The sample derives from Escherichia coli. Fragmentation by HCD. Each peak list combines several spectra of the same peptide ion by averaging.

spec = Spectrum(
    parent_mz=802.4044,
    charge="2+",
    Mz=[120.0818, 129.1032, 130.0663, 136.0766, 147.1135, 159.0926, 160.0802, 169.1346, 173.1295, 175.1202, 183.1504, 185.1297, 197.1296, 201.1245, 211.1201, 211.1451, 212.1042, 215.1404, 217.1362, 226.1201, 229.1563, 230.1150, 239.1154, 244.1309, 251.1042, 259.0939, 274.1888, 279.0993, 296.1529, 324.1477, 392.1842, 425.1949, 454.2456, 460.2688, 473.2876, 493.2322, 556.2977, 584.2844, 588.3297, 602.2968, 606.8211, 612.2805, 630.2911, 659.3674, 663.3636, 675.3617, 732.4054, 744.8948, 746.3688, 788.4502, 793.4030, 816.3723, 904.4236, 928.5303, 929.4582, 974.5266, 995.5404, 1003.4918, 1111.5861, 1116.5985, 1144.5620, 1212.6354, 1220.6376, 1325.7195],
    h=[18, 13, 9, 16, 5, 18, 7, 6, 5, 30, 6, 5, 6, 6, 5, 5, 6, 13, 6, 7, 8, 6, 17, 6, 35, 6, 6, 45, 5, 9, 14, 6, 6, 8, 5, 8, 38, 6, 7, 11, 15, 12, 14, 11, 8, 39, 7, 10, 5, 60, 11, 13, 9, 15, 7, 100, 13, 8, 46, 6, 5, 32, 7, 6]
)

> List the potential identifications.
DYLTHWLSQWVR
Confidence: firm, 99%
Not ruled out: nothing close

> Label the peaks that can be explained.
136.08 (Imm-Y), 159.09 (Imm-W), 173.13 (int. LS-CO), 175.12 (y1), 197.13 (int. LT-H2O), 201.12 (int. LS), 211.12 (int. TH-CO), 215.14 (int. LT), 239.12 (int. TH), 251.10 (a2), 274.19 (y2), 279.10 (b2), 296.15 (int. HW-CO), 324.15 (int. HW), 392.18 (b3), 425.19 (int. THW), 460.27 (y3), 493.23 (b4), 556.30 (y8++), 588.33 (y4), 602.30 (a5), 606.82 (y9++), 612.28 (b5-H2O), 630.29 (b5), 663.36 (y10++), 675.36 (y5), 744.89 (y11++), 788.45 (y6), 793.40 (parent-H2O++), 816.37 (b6), 929.46 (b7), 974.53 (y7), 1111.59 (y8), 1212.64 (y9), 1325.72 (y10)

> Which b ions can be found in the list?
b2, b3, b4, b5, b6 and b7.

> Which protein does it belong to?
Periplasmic alpha-amylase (malS, P25718), residues 439 to 450.